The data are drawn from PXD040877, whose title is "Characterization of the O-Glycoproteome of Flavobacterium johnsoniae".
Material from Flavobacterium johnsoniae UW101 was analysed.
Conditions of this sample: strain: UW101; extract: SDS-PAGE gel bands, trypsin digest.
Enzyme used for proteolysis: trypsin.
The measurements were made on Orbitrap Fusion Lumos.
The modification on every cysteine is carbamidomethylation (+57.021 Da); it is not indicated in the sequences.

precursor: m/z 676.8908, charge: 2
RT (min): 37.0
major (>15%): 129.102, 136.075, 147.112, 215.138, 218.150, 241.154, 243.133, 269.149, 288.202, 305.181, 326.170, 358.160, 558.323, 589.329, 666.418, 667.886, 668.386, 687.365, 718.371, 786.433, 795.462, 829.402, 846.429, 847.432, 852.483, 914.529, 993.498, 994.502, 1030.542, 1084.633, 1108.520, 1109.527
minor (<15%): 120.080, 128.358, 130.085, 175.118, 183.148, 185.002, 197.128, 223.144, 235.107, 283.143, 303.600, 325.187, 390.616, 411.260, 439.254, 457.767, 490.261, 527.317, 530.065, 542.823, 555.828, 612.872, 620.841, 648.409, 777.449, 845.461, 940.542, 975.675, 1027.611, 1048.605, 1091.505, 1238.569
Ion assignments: y1-H2O 129.102, y1-NH3 130.085, y1 147.112, int PV 197.128, y2 218.150, a2 241.154, b2 269.149, y3 305.181, b3 326.170, a4 411.260, b4 439.254, y9^2 457.767, y11^2 542.823, y6 558.323, b6-H2O 648.409, b6 666.418, parent-H2O^2 667.886, parent-H2O^2 iso1 668.386, y7 687.365, b7-H2O 777.449, y8 786.433, b7 795.462, b8 852.483, y9 914.529, y10 1027.611, b10 1048.605, y11 1084.633
Best hit: (+26)-ELGLKVEGPVSAK (prob. 0.85); else something unlisted (prob. 0.15)
Calculated monoisotopic mass: 1351.7711 Da | Error: -3.0 ppm | Matched intensity: 57% | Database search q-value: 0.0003 | Protein match: Periplasmic chaperone PpiD (Fjoh_1415, A5FK18) | Residues: 493-505 | Protein's organism: Flavobacterium johnsoniae | Measured neutral mass: 1351.767 Da | Order taken from the database: E1-L2, P9-V10